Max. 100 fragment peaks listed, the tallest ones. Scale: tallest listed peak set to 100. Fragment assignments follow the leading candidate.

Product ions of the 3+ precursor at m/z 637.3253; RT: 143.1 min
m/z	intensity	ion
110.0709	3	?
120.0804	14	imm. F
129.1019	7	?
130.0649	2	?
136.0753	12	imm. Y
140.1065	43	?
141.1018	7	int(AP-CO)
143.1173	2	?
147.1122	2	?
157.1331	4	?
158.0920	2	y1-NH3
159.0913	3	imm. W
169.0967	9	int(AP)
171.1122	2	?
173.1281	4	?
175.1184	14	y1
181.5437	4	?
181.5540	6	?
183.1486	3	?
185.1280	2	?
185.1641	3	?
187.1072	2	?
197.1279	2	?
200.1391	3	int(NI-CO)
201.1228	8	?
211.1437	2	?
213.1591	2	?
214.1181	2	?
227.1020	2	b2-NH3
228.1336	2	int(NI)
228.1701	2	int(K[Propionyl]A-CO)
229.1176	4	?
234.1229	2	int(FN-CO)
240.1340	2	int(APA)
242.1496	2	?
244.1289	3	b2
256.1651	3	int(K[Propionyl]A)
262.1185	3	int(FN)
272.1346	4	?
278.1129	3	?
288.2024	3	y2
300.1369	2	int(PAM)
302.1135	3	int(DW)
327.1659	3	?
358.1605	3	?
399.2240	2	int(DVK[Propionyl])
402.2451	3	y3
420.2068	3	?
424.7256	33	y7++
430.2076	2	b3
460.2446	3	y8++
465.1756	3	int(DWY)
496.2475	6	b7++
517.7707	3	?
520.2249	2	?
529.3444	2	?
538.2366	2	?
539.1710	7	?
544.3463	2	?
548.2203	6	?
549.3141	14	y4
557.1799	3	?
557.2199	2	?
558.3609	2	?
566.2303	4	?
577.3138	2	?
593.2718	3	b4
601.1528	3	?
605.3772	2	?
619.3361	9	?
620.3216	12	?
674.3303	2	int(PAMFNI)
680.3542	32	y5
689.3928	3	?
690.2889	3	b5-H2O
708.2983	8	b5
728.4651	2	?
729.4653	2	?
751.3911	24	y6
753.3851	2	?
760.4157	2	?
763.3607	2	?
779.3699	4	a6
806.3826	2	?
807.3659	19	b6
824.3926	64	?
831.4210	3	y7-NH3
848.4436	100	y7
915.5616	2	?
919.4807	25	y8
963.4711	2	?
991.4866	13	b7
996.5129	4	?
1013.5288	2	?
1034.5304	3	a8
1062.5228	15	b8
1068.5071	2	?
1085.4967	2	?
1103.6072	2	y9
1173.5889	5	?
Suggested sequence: KDWYDVK[Propionyl]APAMFNIR
Match probability: 90%
Molecular formula: C89H132N22O23S
Monoisotopic mass: 1908.9556 Da
Mass error: -0.8 ppm
Share of listed intensity explained: 59%
Backbone bonds with an ion: 13 of 14
Species: Homo sapiens

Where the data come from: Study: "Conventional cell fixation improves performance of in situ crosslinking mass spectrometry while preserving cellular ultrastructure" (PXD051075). Species in the dataset: Escherichia coli and Homo sapiens. Conditions of this sample: strain: A549; material: cells; treatment: no fixation; dose: 1 mM labeling reagent; time: 30 min labeling; medium: Ham's F-12K with 10% FBS. For digestion, trypsin was used. Spectra from Orbitrap Eclipse, fragmentation method HCD.